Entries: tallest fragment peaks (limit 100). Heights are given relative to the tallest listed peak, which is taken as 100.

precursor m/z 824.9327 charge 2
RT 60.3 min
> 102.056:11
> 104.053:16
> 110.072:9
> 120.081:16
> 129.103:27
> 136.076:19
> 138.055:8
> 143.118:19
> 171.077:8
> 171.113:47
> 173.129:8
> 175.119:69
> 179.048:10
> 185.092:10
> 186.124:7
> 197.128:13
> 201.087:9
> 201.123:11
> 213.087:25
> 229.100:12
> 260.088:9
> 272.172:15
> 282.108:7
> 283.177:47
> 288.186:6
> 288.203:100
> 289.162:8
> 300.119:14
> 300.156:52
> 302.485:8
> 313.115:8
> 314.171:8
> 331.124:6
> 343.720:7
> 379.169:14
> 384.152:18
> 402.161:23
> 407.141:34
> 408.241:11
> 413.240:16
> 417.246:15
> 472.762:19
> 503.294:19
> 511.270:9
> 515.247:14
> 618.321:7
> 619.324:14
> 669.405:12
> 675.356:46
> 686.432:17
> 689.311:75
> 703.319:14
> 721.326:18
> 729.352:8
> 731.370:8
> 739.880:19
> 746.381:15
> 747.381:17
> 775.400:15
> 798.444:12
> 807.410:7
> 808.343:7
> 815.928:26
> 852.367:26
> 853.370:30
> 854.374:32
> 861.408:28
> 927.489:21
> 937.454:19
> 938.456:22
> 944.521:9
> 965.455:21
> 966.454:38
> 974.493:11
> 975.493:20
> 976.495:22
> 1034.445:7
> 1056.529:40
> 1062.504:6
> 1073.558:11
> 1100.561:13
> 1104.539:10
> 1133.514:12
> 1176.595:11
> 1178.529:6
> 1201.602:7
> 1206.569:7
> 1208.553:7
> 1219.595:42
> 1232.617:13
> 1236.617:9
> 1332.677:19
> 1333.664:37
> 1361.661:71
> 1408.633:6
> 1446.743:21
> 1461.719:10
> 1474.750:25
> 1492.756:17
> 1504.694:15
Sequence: VAELYEEELRELR
Assignment confidence: very high, 99%
PTMs: none; Calculated mass: 1647.8468 Da; Intensity explained: 46%; Bond coverage: 11 of 12; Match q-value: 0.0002; Organism: Homo sapiens; Neutral mass: 1647.851 Da; Order not shown by the fragments: L9-R10
Annotation: 102.06 Imm-E; 136.08 Imm-Y; 143.12 a2; 171.11 b2; 175.12 y1; 201.09 AE internal; 288.20 y2; 300.16 b3; 314.17 AEL internal; 408.24 y6^2+; 413.24 b4; 417.25 y3; 472.76 y7^2+; 669.41 y5-NH3; 675.36 y10^2+; 686.43 y5; 731.37 y11-NH3^2+; 739.88 y11^2+; 775.40 y12^2+; 798.44 y6-NH3; 815.93 parent-H2O^2+; 927.49 y7-NH3; 944.52 y7; 1056.53 y8-NH3; 1073.56 y8; 1219.60 y9-NH3; 1232.62 b10; 1236.62 y9; 1332.68 y10-NH3; 1333.66 a11; 1361.66 b11; 1446.74 a12; 1461.72 y11-NH3; 1474.75 b12

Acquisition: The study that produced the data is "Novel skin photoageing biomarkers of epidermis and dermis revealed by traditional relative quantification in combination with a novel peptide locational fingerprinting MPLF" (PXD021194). Biological source: Homo sapiens. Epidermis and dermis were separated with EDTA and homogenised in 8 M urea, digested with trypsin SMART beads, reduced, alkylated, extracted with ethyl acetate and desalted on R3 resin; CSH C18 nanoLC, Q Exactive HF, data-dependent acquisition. Enzyme used for proteolysis: trypsin.